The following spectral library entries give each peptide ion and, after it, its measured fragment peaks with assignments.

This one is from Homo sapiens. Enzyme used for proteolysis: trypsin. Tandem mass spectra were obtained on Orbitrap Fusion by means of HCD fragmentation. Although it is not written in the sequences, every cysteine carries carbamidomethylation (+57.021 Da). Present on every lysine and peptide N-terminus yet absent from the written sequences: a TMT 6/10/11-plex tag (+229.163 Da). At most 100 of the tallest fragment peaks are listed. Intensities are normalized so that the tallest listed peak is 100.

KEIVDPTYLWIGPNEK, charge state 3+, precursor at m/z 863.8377
136.076 | 4 "imm Y",
149.531 | 1,
149.537 | 2,
149.543 | 3,
149.551 | 5,
149.557 | 2,
149.564 | 2,
159.092 | 11 "imm W",
173.457 | 4,
230.170 | 9 "cleaved tag",
248.181 | 3,
272.175 | 4 "internal LW-CO",
300.170 | 4 "internal LW",
358.711 | 6 "y4++",
358.739 | 4 "b2++",
362.170 | 2 "internal PTY",
376.276 | 12 "y1+",
378.709 | 1 "y5-NH3++",
387.221 | 4 "y5++",
401.285 | 2,
415.281 | 3 "b3++",
443.764 | 1 "y6++",
464.815 | 4 "b4++",
475.256 | 1 "internal PTYL",
486.337 | 1,
505.319 | 6 "y2+",
521.827 | 7,
522.329 | 77 "b5++",
570.854 | 3 "b6++",
587.426 | 2 "b1+",
599.365 | 2,
602.336 | 1 "y3-NH3+",
607.382 | 3,
611.875 | 1,
612.374 | 9 "b7-H2O++",
619.362 | 6 "y3+",
620.880 | 3,
621.379 | 24 "b7++",
661.338 | 1 "internal PTYLW",
679.909 | 3,
680.899 | 4,
688.416 | 2,
688.913 | 14,
693.404 | 1,
693.906 | 13 "b8-H2O++",
702.411 | 6,
702.911 | 51 "b8++",
715.412 | 1,
716.414 | 30 "y4+",
716.471 | 2 "b2+",
745.458 | 5,
750.950 | 1,
755.422 | 2 "y5-H2O+",
756.411 | 2 "y5-NH3+",
758.953 | 6,
759.453 | 63 "b9++",
772.433 | 4,
773.436 | 100 "y5+",
787.963 | 4,
793.960 | 1,
794.454 | 2,
794.935 | 1,
810.471 | 6,
816.476 | 1,
829.560 | 3 "b3+",
830.493 | 5,
831.805 | 5,
837.808 | 1,
838.493 | 5,
843.134 | 2,
852.494 | 8 "b10++",
867.965 | 1,
869.497 | 1 "y6-NH3+",
885.518 | 2,
886.520 | 35 "y6+",
909.035 | 2 "b11++",
924.509 | 1,
928.625 | 5 "b4+",
937.547 | 2 "b12++",
960.525 | 1,
1042.646 | 2,
1043.651 | 31 "b5+",
1055.575 | 1 "y7-NH3+",
1072.600 | 17 "y7+",
1185.686 | 5 "y8+",
1216.671 | 1,
1223.746 | 1 "b7-H2O+",
1241.750 | 4 "b7+",
1348.746 | 2 "y9+",
1360.782 | 1,
1376.818 | 1 "a8+",
1404.815 | 5 "b8+",
1489.911 | 2 "a9+",
1516.901 | 1,
1517.900 | 10 "b9+",
1546.843 | 5 "y11+",
1703.975 | 2 "b10+"
P(correct): 99%

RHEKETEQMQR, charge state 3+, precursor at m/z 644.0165
110.071 | 4 "imm H",
159.133 | 4,
173.150 | 4,
173.461 | 37,
175.119 | 20 "y1+",
186.881 | 4,
230.169 | 16 "cleaved tag",
246.232 | 5,
248.180 | 5,
301.694 | 4,
309.192 | 5,
344.248 | 11,
370.623 | 4,
377.875 | 4,
381.224 | 4,
386.273 | 6 "b1+",
403.146 | 6,
403.222 | 5,
433.297 | 11,
448.795 | 4,
481.044 | 4,
503.591 | 4,
510.316 | 14,
517.778 | 4,
520.327 | 10,
558.079 | 4,
560.329 | 4,
562.277 | 7 "y4+",
569.793 | 11,
569.841 | 11 "b5++",
570.295 | 12,
585.632 | 5,
585.972 | 10,
586.643 | 5,
591.977 | 7,
592.320 | 6,
603.937 | 4,
617.380 | 19,
618.326 | 7,
620.855 | 5,
622.794 | 13,
623.669 | 6,
624.336 | 8,
624.672 | 12,
625.161 | 4,
629.010 | 4,
629.344 | 15,
632.335 | 6,
632.666 | 14,
638.009 | 28 "precursor-H2O+++",
638.341 | 100 "precursor-NH3+++",
639.836 | 4 "y8++",
647.375 | 4,
652.830 | 5,
684.881 | 4 "b7++",
685.389 | 5 "b7++ isotope",
704.360 | 4 "y9++",
704.859 | 4 "y9++ isotope",
711.153 | 4,
732.309 | 5,
742.242 | 4,
747.013 | 4,
748.915 | 10 "b8++",
772.889 | 24 "y10++",
783.379 | 4,
783.879 | 6,
791.675 | 4,
792.369 | 7 "y6+",
801.437 | 4,
814.439 | 6 "b9++",
842.430 | 6,
850.936 | 6,
857.441 | 5,
864.964 | 4,
877.941 | 14,
878.453 | 28,
886.461 | 23,
886.957 | 56,
969.419 | 5,
986.354 | 4,
993.629 | 4,
1008.306 | 4,
1071.167 | 4,
1086.314 | 4,
1128.600 | 5,
1166.119 | 4,
1204.107 | 4,
1216.638 | 4,
1278.658 | 4 "y8+",
1393.872 | 4,
1398.790 | 4,
1426.573 | 4,
1461.671 | 4,
1655.251 | 4,
1696.471 | 5,
1750.092 | 4,
1839.991 | 5,
1849.697 | 4,
1873.425 | 5,
1930.024 | 9 "precursor+"
P(correct): 99%